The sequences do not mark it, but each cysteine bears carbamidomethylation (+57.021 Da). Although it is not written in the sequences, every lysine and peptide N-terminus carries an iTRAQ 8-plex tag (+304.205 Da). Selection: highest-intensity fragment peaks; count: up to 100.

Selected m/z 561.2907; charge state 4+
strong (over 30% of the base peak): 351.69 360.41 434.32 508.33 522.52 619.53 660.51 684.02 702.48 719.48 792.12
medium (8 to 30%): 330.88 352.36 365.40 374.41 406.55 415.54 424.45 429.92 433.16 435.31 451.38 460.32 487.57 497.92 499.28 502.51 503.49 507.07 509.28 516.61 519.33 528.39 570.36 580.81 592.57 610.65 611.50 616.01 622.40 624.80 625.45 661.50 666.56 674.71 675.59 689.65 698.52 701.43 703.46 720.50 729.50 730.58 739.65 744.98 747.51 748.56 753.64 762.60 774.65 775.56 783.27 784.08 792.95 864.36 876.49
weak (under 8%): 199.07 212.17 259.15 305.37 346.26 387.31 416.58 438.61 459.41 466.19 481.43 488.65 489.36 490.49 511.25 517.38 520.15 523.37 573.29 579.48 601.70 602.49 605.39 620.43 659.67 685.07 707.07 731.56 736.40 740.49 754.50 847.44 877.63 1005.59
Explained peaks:
- y1, 451.38
- y2, 508.33
- y3, 622.40
- y4, 719.48
- y4^2, 360.41
- y5^2, 424.45
- y8^2, 619.53
- y9^2, 684.02
- y11^2, 792.12
- b1, 434.32
- b3, 660.51
- b4, 747.51
- b5, 876.49
- b6, 1005.59
- b8^2, 624.80
- b9^2, 698.52
- b10^2, 762.60
- y3-17, 605.39
- y4-18, 701.43
- y4-17, 702.48
- b4-18, 729.50
- b8-18^2, 616.01
- b1 M+1, 435.31
- y2 M+1, 509.28
- b3 M+1, 661.50
- y4-17 M+1, 703.46
- y4 M+1, 720.50
- b5 M+1, 877.63
Possible peptides:
#1 EILSEENEM(ox)QPNGK (high, 99%)
PTMs: oxidation on M9 | Chemical formula: C80[13C]14H156N24[15N]2O34S | Cleavages seen: 11 of 13 | Protein match: Long-chain-fatty-acid--CoA ligase 4 (Acsl4, O35547) | Residues: 100-113 | Observed mass: 2241.134 Da | Order not shown by the fragments: N7-E8

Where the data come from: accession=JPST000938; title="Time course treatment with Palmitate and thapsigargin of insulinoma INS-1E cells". The origin of the sample is Rattus rattus. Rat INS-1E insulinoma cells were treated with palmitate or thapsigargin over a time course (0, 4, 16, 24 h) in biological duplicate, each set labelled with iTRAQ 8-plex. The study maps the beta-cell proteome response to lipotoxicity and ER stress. Sample conditions: material: INS-1E insulinoma cells; strain: INS-1E. The protease used was trypsin. The mass spectrometer used was LTQ Orbitrap Velos, with CID as the fragmentation method. Fragment masses are of low resolution, good to about 0.5 m/z.